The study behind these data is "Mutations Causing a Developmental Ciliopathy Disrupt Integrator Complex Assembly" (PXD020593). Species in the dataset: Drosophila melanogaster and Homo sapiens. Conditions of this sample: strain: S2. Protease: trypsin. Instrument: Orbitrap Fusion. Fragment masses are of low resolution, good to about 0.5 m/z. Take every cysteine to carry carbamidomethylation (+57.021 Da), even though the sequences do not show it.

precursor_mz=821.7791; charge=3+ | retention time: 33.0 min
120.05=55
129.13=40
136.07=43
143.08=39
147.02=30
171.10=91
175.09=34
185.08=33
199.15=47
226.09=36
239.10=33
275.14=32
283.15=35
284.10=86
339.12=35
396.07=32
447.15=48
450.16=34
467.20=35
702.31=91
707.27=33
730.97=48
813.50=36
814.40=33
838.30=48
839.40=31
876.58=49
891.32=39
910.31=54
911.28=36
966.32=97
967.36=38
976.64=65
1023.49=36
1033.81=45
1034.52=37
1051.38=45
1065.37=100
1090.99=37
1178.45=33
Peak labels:
m/z 129.13: y(1)-H2O
m/z 136.07: Imm-Y
m/z 143.08: a(2)
m/z 147.02: y(1)
m/z 171.10: b(2)
m/z 275.14: y(2)
m/z 284.10: b(3)
m/z 876.58: y(16)++
m/z 910.31: y(7)
m/z 911.28: y(7) 13C
m/z 976.64: y(18)++
m/z 1023.49: y(8)
m/z 1033.81: y(19)++
m/z 1090.99: y(20)++
Shortlist:
* VALLDAESGTIISGLIYEDDIKK: 0.90
Formula: C110H183N25O38 | Error: -0.0 ppm | Intensity explained: 37% | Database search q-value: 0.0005 | Species: Drosophila melanogaster | Measured neutral mass: 2462.315 Da | Order not shown by the fragments: V1-A2, A6-E7, S8-L15, Y17-I21